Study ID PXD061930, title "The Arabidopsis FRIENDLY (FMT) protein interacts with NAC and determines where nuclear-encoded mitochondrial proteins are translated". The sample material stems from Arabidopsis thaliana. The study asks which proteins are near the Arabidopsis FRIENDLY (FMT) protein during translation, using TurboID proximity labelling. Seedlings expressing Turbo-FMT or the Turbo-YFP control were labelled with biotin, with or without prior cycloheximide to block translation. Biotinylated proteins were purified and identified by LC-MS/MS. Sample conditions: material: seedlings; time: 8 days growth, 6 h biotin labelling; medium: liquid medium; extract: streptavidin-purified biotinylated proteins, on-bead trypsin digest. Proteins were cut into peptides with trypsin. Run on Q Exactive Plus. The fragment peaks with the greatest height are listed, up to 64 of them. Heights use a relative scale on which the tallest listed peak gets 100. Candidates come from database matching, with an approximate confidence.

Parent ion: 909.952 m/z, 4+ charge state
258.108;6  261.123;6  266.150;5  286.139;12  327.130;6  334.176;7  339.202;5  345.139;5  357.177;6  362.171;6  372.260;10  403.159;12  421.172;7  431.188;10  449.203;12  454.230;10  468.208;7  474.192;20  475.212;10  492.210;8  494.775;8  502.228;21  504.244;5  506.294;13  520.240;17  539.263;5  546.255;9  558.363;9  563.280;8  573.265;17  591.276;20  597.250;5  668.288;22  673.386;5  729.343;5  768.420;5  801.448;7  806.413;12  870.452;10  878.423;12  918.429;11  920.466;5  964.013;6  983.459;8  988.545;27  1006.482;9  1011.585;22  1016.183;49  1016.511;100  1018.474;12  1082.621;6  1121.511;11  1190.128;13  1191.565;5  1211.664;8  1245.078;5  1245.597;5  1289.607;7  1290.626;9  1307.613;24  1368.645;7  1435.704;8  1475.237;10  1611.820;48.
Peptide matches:
1. SFVDAAPPASDEAPIQDSVKPTSDEAPIQDSVKPK 90%
Mods: none
Share of listed intensity explained: 62%
Bonds covered: 15 of 34
Measured neutral mass: 3635.779 Da
Marked peaks:
  258.108 internal DAA
  266.150 internal APP
  286.139 internal VDA
  334.176 b(3)
  339.202 internal PIQ
  357.177 internal IQD
  362.171 internal FVD
  372.260 y(3)
  431.188 b(4)-H2O
  449.203 b(4)
  454.230 internal PIQD
  468.208 internal PPASD
  502.228 b(5)-H2O
  506.294 y(9)²⁺
  520.240 b(5)
  558.363 y(5)
  563.280 a(6)
  573.265 b(6)-H2O
  591.276 b(6)
  597.250 internal PPASDE
  673.386 y(6)
  801.448 y(7)
  806.413 y(15)²⁺
  870.452 y(16)²⁺
  1011.585 y(9)
  1016.183 y(29)³⁺
  1016.511 y(29)³⁺+i
  1082.621 y(10)
  1190.128 y(22)²⁺
  1211.664 y(11)
  1475.237 y(28)²⁺
  1611.820 y(15)